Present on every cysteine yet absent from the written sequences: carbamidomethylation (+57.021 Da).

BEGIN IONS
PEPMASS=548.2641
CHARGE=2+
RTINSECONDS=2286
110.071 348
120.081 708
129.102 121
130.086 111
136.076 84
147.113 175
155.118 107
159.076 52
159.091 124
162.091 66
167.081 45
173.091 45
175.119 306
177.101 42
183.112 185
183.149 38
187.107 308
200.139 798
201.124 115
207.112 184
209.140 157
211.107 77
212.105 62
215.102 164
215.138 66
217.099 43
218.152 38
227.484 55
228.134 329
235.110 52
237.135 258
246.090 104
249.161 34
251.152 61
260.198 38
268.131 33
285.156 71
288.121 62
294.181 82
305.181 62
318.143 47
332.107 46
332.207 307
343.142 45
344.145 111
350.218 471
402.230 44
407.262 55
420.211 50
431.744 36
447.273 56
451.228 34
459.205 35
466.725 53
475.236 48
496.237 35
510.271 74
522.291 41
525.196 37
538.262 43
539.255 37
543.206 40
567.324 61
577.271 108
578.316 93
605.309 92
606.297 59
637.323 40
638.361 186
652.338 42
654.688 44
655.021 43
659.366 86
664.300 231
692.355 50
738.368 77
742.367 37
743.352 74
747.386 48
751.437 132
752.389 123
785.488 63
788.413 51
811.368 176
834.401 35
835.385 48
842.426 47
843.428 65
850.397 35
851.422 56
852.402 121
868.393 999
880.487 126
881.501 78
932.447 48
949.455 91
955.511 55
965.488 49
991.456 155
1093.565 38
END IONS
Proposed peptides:
1. NLGFSTWDR - 0.98
Calculated monoisotopic mass: 1094.5145 Da
Bonds covered: 5 of 8
Source protein: 3'-phosphoadenosine 5'-phosphosulfate synthase 2 (PAPSS2, A0AAA9SQ55)
Position in protein: 89-97
Protein's organism: Bos taurus
Precursor neutral mass: 1094.514 Da
Annotation: 175.12 is y1, 577.27 is y4, 664.30 is y5, 811.37 is y6, 868.39 is y7, 228.13 is b2, 285.16 is b3, 459.21 is y3-NH3, 211.11 is b2-NH3, 268.13 is b3-NH3, 200.14 is a2, 539.26 is precursor-H2O++, 120.08 is immonium F, 159.09 is immonium W

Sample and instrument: organism=Bos taurus. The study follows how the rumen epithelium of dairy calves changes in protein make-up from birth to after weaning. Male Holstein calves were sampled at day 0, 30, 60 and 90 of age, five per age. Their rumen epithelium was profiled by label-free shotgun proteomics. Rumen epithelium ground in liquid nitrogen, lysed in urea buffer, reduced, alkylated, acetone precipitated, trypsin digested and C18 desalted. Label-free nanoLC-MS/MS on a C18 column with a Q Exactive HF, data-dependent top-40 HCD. Recorded for this sample: strain: Holstein; material: rumen epithelium. For digestion, trypsin was used. Acquired on Q Exactive HF with HCD.